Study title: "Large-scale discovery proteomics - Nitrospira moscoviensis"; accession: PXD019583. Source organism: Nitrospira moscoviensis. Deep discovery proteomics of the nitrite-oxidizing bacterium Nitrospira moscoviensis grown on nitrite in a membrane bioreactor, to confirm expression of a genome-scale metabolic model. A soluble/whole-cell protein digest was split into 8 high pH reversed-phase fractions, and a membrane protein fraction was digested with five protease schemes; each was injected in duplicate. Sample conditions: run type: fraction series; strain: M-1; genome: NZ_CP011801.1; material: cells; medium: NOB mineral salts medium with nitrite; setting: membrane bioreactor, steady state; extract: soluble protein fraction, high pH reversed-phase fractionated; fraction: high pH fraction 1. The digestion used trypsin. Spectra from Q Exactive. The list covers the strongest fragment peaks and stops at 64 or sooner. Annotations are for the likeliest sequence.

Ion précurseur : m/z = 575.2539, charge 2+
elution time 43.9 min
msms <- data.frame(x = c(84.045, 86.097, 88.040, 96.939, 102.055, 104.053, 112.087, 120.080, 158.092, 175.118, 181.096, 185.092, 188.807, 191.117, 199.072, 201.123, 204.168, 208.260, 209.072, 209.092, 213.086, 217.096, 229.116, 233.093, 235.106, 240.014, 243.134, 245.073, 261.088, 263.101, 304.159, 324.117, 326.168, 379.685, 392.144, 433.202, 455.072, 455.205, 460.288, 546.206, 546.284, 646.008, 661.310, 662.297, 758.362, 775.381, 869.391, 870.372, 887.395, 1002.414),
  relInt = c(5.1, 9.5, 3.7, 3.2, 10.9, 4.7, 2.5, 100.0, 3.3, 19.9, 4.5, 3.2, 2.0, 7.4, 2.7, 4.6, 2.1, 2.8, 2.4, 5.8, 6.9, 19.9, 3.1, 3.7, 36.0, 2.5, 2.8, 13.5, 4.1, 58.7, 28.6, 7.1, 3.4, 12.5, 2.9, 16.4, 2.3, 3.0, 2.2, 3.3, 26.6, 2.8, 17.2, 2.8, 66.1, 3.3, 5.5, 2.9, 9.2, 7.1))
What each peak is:
175.12: y1
304.16: y2
433.20: y3
546.28: y4
661.31: y5
758.36: y6
379.69: y6(2+)
263.10: b2
392.14: b3
158.09: y1-NH3
869.39: y7-H2O
870.37: y7-NH3
235.11: a2
185.09: internal PD-CO
201.12: internal DL-CO
213.09: internal PD
229.12: internal DL
243.13: internal LE
245.07: internal DE
326.17: internal PDL
84.05: immonium E-H2O
86.10: immonium L/I
88.04: immonium D
102.06: immonium E
112.09: immonium R-NH3
120.08: immonium F
Possible sequences:
#1 FDEPDLEER (99%)
Modifications: none
Precursor error: -4.6 ppm
Explained intensity: 81%
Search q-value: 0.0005
From protein: Elongation factor P (efp, A0A0K2GC09)
Precursor neutral mass: 1148.493 Da
Stretches of unproven order: F1-D2